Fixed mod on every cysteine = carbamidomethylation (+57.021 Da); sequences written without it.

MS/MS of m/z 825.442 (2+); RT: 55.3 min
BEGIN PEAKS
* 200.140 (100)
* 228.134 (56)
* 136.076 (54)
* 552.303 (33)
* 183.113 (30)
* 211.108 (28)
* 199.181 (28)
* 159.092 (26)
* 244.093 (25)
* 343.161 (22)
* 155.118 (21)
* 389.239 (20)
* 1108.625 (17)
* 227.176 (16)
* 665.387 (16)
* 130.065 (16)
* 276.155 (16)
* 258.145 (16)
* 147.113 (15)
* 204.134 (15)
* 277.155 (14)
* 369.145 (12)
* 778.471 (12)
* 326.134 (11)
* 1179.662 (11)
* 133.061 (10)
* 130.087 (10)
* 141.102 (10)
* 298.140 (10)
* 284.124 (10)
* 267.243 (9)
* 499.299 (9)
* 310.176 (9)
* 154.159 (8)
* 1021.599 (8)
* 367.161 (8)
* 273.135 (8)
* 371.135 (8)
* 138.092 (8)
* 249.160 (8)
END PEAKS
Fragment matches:
147.113,y1 +K
276.155,y2 +E
389.239,y3 +L
552.303,y4 +Y
665.387,y5 +L
778.471,y6 +L
1021.599,y9 +GSV
1108.625,y10 +S
1179.662,y11 +A
228.134,b2 +NL
343.161,b3 +D
130.087,y1-NH3
258.145,y2-H2O
211.108,b2-NH3
326.134,b3-NH3
200.140,a2
199.181,LL-CO internal
227.176,LL internal
244.093,DQ internal
249.160,LY-CO internal
277.155,LY internal
136.076,imm(Y)
Top hit: NLDQASGSVLLYLEK
Estimated probability: 99%
Competing matches: none in contention
Modifications: none
Molecular formula: C73H120N18O25
Intensity explained: 70%

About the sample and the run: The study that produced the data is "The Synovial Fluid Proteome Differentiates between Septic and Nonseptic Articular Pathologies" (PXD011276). Species sampled: Equus caballus. Sample conditions: material: synovial fluid; health: osteoarthritis; extract: ProteoMiner low-abundance protein enrichment, on-bead tryptic digest. Protease used: trypsin. Measurements were performed with Q Exactive as the instrument.